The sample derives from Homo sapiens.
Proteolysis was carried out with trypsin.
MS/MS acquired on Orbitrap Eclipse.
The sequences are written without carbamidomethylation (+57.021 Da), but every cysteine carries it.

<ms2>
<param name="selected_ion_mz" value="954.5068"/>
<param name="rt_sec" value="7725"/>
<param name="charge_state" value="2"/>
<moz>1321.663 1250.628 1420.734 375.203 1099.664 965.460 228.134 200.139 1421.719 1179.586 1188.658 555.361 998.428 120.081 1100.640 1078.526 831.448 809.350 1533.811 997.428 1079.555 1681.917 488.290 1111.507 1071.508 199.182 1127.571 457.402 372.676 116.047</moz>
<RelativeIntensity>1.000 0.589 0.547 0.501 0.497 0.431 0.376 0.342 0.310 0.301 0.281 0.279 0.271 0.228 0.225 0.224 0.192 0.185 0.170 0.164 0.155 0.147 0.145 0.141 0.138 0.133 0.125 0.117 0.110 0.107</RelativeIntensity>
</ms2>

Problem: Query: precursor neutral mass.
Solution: Subtract 1.00728 from the m/z and multiply the result by 2: 1906.999 Da.

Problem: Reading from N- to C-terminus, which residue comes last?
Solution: Residue: glutamine (Q).

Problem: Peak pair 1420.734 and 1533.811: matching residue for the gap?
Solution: Spacing 113.077 -> leucine or isoleucine (L/I), residue mass 113.084.

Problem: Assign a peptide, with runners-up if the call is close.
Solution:
  NIFLVAATLRPETMFGQ - 0.99

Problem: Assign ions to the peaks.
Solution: 120.081 (imm F) | 200.139 (a2) | 228.134 (b2) | 375.203 (b3) | 488.290 (b4) | 809.350 (y7) | 965.460 (y8) | 1078.526 (y9) | 1099.664 (b10) | 1179.586 (y10) | 1250.628 (y11) | 1321.663 (y12) | 1420.734 (y13) | 1533.811 (y14)

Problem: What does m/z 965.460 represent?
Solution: Ion: y8. m/z: 965.460. Corresponds to the last 8 residues (RPETMFGQ), charge 1+.

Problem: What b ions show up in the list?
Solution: b2, b3, b4 and b10.

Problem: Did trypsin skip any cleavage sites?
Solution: No, none.

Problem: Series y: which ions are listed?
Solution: y7, y8, y9, y10, y11, y12, y13 and y14.